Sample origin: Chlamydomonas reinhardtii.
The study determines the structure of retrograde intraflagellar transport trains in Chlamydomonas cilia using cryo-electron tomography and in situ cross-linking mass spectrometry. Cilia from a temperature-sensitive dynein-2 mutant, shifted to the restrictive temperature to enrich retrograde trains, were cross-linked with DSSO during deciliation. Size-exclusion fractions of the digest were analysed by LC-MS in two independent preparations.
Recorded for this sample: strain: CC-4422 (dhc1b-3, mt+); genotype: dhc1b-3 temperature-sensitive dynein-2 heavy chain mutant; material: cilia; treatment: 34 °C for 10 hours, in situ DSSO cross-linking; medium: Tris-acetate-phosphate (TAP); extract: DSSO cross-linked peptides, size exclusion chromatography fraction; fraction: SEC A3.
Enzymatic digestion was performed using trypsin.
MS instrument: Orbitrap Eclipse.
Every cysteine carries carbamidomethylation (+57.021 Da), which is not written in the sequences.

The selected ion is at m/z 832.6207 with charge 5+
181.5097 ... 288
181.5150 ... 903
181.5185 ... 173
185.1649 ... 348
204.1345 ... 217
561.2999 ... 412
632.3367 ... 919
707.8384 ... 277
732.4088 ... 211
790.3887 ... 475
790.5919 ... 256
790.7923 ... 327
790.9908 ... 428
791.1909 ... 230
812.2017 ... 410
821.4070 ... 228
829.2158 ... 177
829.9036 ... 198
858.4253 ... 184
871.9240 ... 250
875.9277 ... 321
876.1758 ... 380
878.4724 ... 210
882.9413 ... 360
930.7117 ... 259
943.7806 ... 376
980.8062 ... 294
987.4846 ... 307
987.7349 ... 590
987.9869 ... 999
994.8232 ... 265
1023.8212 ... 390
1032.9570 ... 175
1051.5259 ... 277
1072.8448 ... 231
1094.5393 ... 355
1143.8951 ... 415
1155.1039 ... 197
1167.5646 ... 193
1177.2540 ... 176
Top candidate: VIPMLQAQDHDVAFREMLTSNRTEAQGLEFVASQAAGK, probability 60%
Neutral mass: 4158.067 Da
Fragment ions:
- a2, 185.1649
- y2, 204.1345
- y6, 561.2999
- y7, 632.3367
- prec-NH3^5, 829.2158
- y9, 878.4724
- b26^3, 994.8232
- b28^3, 1051.5259
- b29^3, 1094.5393